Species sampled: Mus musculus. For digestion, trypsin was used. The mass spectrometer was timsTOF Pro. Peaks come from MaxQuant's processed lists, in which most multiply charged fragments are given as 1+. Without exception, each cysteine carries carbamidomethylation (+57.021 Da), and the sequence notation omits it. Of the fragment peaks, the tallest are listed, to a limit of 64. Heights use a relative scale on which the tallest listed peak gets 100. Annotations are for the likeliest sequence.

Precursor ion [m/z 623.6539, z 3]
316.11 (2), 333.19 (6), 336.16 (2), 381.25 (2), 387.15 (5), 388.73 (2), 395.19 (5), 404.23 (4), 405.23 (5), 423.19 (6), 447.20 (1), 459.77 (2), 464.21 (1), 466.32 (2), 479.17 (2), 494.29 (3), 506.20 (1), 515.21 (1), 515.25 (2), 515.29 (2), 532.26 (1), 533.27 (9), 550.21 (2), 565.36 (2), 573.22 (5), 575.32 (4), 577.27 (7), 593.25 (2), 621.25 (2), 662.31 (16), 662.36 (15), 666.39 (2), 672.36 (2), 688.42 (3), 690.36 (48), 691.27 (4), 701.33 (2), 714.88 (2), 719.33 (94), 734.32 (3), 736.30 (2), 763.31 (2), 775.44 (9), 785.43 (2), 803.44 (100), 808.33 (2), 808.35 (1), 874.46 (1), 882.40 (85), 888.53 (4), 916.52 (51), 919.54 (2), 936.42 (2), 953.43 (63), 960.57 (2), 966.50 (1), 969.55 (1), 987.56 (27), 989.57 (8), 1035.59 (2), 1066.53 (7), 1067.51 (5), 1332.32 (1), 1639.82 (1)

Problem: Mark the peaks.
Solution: 803.44 b8, 719.33 y6, 882.40 y7, 953.43 y8, 916.52 b9, 690.36 b7, 987.56 b10, 662.31 y5, 662.36 a7, 533.27 y4, 775.44 a8, 577.27 b6, 1066.53 y9, 333.19 y2, 423.19 b4, 387.15 internal GEEA, 888.53 a9, 404.23 y3, 494.29 b10++, 381.25 internal PGLL, 785.43 b8-H2O, 515.25 y4-H2O, 714.88 y13-H2O++, 936.42 y8-NH3, 701.33 y6-H2O, 479.17 internal YGEE, 672.36 b7-H2O, 969.55 b10-H2O

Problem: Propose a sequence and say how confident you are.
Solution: DLGHPGLLLAYGEEAWK
Estimated confidence: 99%

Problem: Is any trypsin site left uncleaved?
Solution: No, none.

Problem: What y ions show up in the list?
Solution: y2, y3, y4, y5, y6, y7, y8 and y9.